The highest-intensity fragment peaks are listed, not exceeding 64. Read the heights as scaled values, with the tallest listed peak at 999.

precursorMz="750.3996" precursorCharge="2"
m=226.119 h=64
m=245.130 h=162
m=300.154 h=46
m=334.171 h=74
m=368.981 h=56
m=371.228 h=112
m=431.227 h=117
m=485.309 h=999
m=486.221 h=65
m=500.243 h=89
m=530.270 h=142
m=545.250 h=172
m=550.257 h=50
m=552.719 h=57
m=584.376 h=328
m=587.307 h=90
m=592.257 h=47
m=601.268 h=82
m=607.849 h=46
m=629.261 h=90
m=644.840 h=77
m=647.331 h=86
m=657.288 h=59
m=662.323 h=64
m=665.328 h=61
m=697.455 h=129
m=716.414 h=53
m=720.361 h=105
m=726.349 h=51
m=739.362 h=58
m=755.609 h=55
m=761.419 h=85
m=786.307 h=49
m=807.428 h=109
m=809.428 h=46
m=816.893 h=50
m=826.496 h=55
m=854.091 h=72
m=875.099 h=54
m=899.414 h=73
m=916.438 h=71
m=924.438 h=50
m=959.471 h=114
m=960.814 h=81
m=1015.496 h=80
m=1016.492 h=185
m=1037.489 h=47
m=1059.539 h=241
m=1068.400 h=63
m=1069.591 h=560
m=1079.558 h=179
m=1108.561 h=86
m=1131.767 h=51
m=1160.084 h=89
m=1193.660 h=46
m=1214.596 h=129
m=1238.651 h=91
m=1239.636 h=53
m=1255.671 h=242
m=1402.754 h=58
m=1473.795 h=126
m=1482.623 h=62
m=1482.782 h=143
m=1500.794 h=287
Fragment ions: 485.309 = y4, 584.376 = y5 +V, 697.455 = y6 +I, 826.496 = y7 +E, 1069.591 = y9 +NE, 1255.671 = y10 +W, 1402.754 = y11 +F, 245.130 = b2 +PF, 545.250 = b4 +WN, 916.438 = b7 +EEI, 1015.496 = b8 +V, 371.228 = y3-NH3, 1238.651 = y10-NH3, 786.307 = b6-NH3, 226.119 = internal PQ, 486.221 = internal NEEI
Peptide: PFWNEEIVPQIK
Probability: 0.99
Mods: none | Formula: C72H106N16O19 | Theoretical neutral mass: 1498.7820 Da | Intensity explained: 44% | Bond coverage: 8 of 11 | Measured neutral mass: 1498.785 Da | Specificity: one end was not made by the enzyme | Order not shown by the fragments: P9-K12

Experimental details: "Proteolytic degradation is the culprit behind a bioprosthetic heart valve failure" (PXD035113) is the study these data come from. Species of origin: Homo sapiens. For digestion, trypsin was used. MS used: maXis.